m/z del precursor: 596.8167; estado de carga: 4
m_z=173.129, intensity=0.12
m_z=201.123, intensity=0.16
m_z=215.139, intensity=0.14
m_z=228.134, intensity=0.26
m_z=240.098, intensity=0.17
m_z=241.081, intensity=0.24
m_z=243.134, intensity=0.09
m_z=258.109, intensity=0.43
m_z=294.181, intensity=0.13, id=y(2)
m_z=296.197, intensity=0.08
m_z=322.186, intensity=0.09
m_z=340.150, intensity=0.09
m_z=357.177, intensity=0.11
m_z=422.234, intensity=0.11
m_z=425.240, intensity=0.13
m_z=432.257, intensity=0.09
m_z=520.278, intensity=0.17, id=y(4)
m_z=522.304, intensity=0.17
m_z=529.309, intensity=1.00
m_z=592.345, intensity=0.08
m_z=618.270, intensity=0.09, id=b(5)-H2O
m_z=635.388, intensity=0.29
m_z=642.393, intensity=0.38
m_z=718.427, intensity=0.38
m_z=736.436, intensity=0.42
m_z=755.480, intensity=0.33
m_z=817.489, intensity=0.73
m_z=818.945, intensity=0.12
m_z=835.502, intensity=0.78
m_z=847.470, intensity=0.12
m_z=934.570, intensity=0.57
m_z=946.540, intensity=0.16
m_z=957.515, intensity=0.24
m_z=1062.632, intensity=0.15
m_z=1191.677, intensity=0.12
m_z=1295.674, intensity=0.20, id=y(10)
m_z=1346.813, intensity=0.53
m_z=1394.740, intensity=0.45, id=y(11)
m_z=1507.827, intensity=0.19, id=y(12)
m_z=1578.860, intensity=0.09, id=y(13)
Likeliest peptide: QC[+57.0215]FLSLGALVNRITYQPEFK
Assignment confidence: 90%
Close rivals: none
Formula: C109H170N28O30S
Monoisotopic mass: 2383.2358 Da
Protein: Vitellogenin (NEMVEDRAFT_v1g205229, A7S177)
Residues: 515-534
Taxon: Nematostella vectensis
Observed mass: 2383.238 Da
Order taken from the database: Q1-G7, N11-Q16, P17-E18, F19-K20

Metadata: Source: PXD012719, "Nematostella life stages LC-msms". Origin (species): Nematostella vectensis. The digesting enzyme was trypsin. Source instrument: Q Exactive. Multiply charged fragments may be listed at their singly charged m/z, since the data were charge-deconvoluted.